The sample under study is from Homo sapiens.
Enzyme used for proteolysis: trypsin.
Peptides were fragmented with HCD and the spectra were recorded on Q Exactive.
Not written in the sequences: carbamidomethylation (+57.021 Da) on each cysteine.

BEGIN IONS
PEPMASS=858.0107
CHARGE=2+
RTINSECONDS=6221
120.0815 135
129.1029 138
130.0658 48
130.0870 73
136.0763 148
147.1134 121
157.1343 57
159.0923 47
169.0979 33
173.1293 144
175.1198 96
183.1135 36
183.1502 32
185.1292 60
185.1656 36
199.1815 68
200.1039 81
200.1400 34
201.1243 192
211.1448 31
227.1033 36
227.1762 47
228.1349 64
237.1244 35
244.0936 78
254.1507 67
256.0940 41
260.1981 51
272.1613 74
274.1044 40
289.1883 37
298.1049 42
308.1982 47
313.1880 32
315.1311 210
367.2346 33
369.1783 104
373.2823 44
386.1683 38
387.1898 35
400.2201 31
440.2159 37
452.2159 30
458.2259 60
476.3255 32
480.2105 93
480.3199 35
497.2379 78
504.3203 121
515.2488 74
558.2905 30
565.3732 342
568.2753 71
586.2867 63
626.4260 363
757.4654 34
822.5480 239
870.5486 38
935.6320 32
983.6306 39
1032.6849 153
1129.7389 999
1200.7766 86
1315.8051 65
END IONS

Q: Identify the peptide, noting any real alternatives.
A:
- SLAQDAPPLPVPGVLLK - 0.99

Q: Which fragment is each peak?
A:
  129.1029 y1-H2O
  130.0870 y1-NH3
  147.1134 y1
  157.1343 internal LA-CO
  169.0979 internal AP
  173.1293 a2
  183.1135 b2-H2O
  183.1502 internal PL-CO
  185.1292 internal LA
  199.1815 internal LL-CO
  200.1039 internal AQ
  201.1243 b2
  211.1448 internal PL
  227.1762 internal LL
  244.0936 internal QD
  254.1507 b3-H2O
  260.1981 y2
  272.1613 b3
  308.1982 internal PPL
  313.1880 internal LAQ
  315.1311 internal AQD
  367.2346 internal PGVL
  373.2823 y3
  386.1683 internal AQDA
  400.2201 b4
  480.3199 internal PGVLL
  497.2379 b5-H2O
  504.3203 internal PPLPV
  515.2488 b5
  558.2905 a6
  565.3732 y11^2+
  568.2753 b6-H2O
  586.2867 b6
  626.4260 y6
  822.5480 y8
  935.6320 y9
  1032.6849 y10
  1129.7389 y11
  1200.7766 y12
  1315.8051 y13

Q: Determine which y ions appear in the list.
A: y1, y2, y3, y6, y8, y9, y10, y11, y12 and y13.

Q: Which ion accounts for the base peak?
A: The peak at m/z 1129.7389 belongs to y11, i.e. the last 11 residues (PPLPVPGVLLK), charge 1+.